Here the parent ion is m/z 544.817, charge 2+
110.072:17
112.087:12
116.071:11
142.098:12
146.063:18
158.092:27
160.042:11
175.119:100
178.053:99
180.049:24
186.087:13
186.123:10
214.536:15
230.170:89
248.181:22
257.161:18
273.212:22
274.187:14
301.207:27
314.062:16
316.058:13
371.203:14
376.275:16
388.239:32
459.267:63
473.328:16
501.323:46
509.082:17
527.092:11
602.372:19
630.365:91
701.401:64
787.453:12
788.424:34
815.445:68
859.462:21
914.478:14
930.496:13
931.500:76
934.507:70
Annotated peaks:
y1	175.119
y2	274.187
y4	459.267
y7	788.424
b1	301.207
b2	388.239
b3	501.323
b4	630.365
b5	701.401
b6	815.445
y1-NH3	158.092
y2-NH3	257.161
y3-NH3	371.203
a1	273.212
a3	473.328
a4	602.372
a6	787.453
int(AN)	186.087
immonium R-NH3	112.087
whole tag	230.170
Assignment: [+229.1629]-ASLEANVR
How sure: high
Competing matches: -
Mods: a TMT 6/10/11-plex tag on the N-terminus; Matched intensity: 61%; Cleavages seen: 7 of 7; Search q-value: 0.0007; Measured neutral mass: 1087.619 Da; Residues the ladder does not order: none

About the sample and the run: Proteins were subjected to digestion with trypsin.